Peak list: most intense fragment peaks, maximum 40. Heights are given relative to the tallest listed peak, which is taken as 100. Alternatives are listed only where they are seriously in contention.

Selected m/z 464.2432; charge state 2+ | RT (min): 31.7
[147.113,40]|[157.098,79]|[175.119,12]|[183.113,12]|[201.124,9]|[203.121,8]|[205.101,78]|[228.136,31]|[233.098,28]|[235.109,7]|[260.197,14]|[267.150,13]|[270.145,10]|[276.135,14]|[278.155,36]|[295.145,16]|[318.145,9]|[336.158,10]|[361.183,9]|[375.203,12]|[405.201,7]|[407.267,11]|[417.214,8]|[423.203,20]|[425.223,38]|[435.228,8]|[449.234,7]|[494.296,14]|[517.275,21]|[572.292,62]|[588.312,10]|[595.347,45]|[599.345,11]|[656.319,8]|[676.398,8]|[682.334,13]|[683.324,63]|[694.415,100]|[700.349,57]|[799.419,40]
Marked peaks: 147.113 y1, 278.155 y2, 425.223 y3, 572.292 y4, 700.349 y5, 799.419 y6, 228.136 b3, 683.324 y5-17, 375.203 VQF internal, 423.203 QFF internal
Shortlist:
- GAVQFFMK | 0.99
Mods: none | Calculated mass: 926.4684 Da | Mass error: +3.7 ppm | Neutral mass: 926.472 Da | Stretches of unproven order: G1-A2

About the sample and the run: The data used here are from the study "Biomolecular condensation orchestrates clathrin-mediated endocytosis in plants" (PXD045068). In terms of species, the sample is from Arabidopsis thaliana. Sample details: strain: PSB-D; material: cell suspension culture. The sample was digested using trypsin. Instrument: Q Exactive.